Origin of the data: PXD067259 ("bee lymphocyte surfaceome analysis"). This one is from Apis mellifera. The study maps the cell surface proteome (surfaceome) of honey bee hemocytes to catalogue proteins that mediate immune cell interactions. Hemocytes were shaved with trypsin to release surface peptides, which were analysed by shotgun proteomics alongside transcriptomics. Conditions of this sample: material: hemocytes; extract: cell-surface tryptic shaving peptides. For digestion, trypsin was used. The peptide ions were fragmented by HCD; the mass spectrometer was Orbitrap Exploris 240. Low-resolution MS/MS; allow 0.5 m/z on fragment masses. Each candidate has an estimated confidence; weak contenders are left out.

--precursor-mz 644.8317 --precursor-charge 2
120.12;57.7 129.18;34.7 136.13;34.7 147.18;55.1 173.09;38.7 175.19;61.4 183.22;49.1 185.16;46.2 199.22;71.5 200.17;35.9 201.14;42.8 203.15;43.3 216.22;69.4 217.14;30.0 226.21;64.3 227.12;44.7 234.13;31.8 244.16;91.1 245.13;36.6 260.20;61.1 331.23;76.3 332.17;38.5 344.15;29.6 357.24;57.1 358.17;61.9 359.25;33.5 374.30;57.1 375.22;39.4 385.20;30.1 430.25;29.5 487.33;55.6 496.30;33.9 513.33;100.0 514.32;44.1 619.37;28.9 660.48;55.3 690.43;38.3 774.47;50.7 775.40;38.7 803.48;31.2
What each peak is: 147.18 = y1 +K, 260.20 = y2 +L, 374.30 = y3 +N, 244.16 = b2 +NE, 358.17 = b3 +N, 129.18 = y1-H2O, 216.22 = a2, 487.33 = y4 or b4
Putative peptide: NENELAMLNLK
Confidence in the match: 0.99
Formula: C54H93N15O19S
Error: -0.3 ppm
Intensity explained: 25%
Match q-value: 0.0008
Protein: Tetratricopeptide repeat protein 14 homolog isoform X1 (LOC726093, A0A7M7IQK5)
Residues: 29-39
Organism: Apis mellifera
Measured neutral mass: 1287.649 Da